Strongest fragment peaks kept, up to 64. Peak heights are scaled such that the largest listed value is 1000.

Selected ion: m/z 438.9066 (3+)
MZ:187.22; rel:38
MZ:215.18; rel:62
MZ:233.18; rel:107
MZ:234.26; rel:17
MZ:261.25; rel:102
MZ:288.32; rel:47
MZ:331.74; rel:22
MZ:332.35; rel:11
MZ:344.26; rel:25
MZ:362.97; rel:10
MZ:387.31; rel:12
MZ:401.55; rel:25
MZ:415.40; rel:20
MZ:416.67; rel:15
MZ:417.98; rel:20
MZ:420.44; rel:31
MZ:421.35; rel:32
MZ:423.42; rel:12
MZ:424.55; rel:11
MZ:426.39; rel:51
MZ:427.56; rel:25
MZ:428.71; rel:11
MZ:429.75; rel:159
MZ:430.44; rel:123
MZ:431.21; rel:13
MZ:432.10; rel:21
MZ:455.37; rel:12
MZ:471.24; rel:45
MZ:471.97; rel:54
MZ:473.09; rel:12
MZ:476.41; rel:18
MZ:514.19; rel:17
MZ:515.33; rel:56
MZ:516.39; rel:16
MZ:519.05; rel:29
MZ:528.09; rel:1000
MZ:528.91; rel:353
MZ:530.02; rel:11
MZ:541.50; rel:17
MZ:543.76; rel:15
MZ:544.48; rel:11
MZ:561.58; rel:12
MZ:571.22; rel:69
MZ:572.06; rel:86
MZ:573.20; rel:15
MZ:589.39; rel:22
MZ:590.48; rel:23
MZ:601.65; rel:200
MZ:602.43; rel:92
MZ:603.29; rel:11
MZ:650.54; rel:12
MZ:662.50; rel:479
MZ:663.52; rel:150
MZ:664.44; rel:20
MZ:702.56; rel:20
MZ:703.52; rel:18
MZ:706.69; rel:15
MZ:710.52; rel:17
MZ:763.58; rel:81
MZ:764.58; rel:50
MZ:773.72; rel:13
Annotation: 233.18 [a2], 261.25 [b2], 426.39 [y4], 471.24 [y9²⁺], 528.09 [y10²⁺], 590.48 [b5], 601.65 [y11²⁺]
Assignment: LFISELADAAHK (very high, 99%)
Modifications: none; Molecular formula: C60H95N15O18; Error: +0.0 ppm; Bond coverage: 5 of 11; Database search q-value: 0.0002

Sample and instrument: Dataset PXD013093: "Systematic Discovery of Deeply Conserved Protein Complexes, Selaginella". The sample was prepared from Selaginella moellendorffii. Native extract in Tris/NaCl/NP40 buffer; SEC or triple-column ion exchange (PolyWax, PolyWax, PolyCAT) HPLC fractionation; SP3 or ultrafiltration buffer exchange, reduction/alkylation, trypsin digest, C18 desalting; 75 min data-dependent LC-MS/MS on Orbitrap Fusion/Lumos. Enzymatic digestion was performed using trypsin. Analysis was carried out on Orbitrap Fusion Lumos. Low-resolution MS/MS; allow 0.5 m/z on fragment masses.